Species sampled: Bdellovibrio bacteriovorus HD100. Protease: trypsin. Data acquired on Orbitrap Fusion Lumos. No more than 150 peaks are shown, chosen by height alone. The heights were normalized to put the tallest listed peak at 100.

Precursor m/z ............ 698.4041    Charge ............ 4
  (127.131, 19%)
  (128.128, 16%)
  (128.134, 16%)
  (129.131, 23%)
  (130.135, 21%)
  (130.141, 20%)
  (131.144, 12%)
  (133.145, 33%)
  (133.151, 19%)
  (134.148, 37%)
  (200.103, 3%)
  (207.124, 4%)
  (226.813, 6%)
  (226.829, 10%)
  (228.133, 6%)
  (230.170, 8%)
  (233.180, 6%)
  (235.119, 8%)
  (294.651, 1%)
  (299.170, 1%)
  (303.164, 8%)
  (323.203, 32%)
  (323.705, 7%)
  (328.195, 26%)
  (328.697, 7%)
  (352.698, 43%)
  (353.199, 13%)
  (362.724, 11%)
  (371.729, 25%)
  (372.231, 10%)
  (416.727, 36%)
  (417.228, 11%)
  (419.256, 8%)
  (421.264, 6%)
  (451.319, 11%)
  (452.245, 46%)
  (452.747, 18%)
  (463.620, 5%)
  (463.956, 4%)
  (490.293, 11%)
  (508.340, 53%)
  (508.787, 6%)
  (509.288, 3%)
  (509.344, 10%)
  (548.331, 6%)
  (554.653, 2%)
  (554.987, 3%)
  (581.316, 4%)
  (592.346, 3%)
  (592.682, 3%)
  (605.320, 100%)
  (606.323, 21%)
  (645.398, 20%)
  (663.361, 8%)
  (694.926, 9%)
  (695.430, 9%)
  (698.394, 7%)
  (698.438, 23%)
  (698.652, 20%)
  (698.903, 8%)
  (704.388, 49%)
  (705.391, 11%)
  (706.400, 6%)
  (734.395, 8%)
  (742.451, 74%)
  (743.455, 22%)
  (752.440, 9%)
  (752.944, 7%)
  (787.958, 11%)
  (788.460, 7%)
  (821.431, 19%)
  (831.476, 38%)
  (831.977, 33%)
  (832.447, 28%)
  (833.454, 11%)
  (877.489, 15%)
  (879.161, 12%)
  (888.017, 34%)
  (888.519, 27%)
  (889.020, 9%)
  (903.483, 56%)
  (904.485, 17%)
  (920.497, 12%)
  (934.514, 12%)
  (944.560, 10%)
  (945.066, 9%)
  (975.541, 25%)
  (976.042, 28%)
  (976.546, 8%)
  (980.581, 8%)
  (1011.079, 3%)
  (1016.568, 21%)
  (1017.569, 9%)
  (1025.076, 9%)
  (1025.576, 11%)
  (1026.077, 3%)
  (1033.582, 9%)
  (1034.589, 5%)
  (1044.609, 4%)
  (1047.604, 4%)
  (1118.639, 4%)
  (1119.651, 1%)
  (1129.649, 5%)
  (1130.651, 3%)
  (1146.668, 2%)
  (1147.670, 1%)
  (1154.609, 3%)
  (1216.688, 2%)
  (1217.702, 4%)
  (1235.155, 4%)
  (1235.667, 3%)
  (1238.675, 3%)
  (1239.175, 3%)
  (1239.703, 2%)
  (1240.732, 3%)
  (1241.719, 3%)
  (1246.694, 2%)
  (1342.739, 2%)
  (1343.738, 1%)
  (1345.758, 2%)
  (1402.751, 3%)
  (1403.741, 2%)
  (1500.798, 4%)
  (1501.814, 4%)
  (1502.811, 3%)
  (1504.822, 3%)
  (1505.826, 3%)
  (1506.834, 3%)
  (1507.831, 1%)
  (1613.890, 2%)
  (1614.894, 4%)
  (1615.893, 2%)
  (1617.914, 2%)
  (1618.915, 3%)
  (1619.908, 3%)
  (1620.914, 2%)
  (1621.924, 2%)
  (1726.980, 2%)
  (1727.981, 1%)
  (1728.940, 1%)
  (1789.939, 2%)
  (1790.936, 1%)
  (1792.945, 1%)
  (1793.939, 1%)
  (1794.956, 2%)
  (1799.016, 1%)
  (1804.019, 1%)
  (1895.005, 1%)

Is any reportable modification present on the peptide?
Yes, the following: a TMTpro tag on the N-terminus, a TMTpro tag on K12 and a TMTpro tag on K18.

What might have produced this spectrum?
1. [+304.2071]-NADVQAIISADK[+304.2071]DVPHGK[+304.2071] [very strong, 99%]

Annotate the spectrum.
ion	m/z
reporter	127.13
reporter	128.13
reporter	128.13
reporter	129.13
reporter	130.14
reporter	130.14
reporter	131.14
reporter	133.15
reporter	133.15
reporter	134.15
internal-QA	200.10
internal-PH-28	207.12
internal-VQ	228.13
internal-PH	235.12
internal-VQA	299.17
y3(2+)	323.20
y3(2+)+i	323.71
y4(2+)	371.73
y4(2+)+i	372.23
b1	419.26
y5(2+)	421.26
y1	451.32
y7(3+)	463.62
y7(3+)+i	463.96
b2	490.29
y2	508.34
y2+i	509.34
internal-DK[+304.2071]	548.33
y10(3+)	554.65
y10(3+)+i	554.99
y11(3+)	592.35
y11(3+)+i	592.68
b3	605.32
b3+i	606.32
y3	645.40
internal-DK[+304.2071]D	663.36
y7(2+)	694.93
y7(2+)+i	695.43
b4	704.39
b4+i	705.39
internal-SADK[+304.2071]	706.40
internal-ADK[+304.2071]D	734.40
y4	742.45
y4+i	743.46
y8(2+)	752.44
y8(2+)+i	752.94
y9(2+)	787.96
y9(2+)+i	788.46
y10(2+)	831.48
y10(2+)+i	831.98
b5	832.45
b5+i	833.45
y11(2+)	888.02
y11(2+)+i	888.52
y11(2+)+2i	889.02
b6	903.48
b6+i	904.49
y12(2+)	944.56
y12(2+)+i	945.07
b13(2+)	975.54
b13(2+)+i	976.04
b13(2+)+2i	976.55
b7	1016.57
b7+i	1017.57
b14(2+)	1025.08
b14(2+)+i	1025.58
b14(2+)+2i	1026.08
b8	1129.65
b8+i	1130.65
b9	1216.69
b11	1402.75